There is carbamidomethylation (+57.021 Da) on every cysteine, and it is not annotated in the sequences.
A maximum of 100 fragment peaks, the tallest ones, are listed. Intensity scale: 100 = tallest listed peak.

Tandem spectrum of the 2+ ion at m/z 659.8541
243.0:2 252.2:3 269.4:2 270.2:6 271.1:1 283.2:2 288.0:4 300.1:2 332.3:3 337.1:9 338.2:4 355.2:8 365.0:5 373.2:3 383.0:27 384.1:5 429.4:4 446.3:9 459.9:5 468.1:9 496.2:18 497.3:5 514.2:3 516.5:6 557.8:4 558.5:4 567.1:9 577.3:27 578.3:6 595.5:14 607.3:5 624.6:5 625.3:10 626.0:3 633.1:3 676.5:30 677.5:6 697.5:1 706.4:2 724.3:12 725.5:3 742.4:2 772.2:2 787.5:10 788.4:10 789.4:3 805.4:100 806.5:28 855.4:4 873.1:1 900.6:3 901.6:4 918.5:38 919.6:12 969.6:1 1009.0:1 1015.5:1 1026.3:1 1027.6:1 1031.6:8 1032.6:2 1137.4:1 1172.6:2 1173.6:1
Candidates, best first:
#1 EGTLIEVMNGKK (99%)
Monoisotopic mass: 1317.6962 Da
Bonds covered: 9 of 11
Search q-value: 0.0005
Protein: Cell wall-associated protease (wprA, P54423)
Position in protein: 754-765
Matched peaks:
| m/z | ion |
|---|---|
| 270.2 | b3-H2O |
| 288.0 | b3 |
| 332.3 | y3 |
| 373.2 | a4 |
| 446.3 | y4 |
| 459.9 | y8++ |
| 496.2 | b5-H2O |
| 514.2 | b5 |
| 516.5 | y9++ |
| 567.1 | y10++ |
| 577.3 | y5 |
| 578.3 | y5 isotope |
| 595.5 | y11++ |
| 625.3 | b6-H2O |
| 676.5 | y6 |
| 677.5 | y6 isotope |
| 724.3 | b7-H2O |
| 742.4 | b7 |
| 787.5 | y7-H2O |
| 788.4 | y7-NH3 |
| 789.4 | y7-NH3 isotope |
| 805.4 | y7 |
| 806.5 | y7 isotope |
| 855.4 | b8-H2O |
| 900.6 | y8-H2O |
| 901.6 | y8-NH3 |
| 918.5 | y8 |
| 919.6 | y8 isotope |
| 1031.6 | y9 |
| 1032.6 | y9 isotope |

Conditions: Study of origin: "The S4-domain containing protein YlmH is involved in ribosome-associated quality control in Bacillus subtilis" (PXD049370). The sample was obtained from Bacillus subtilis subsp. subtilis str. 168. The sample: strain: 168; material: cells; medium: LB; extract: anti-FLAG affinity pull-down, in-gel tryptic digest. Enzyme: trypsin. Run on Q Exactive Plus. Fragment masses are of low resolution, good to about 0.5 m/z.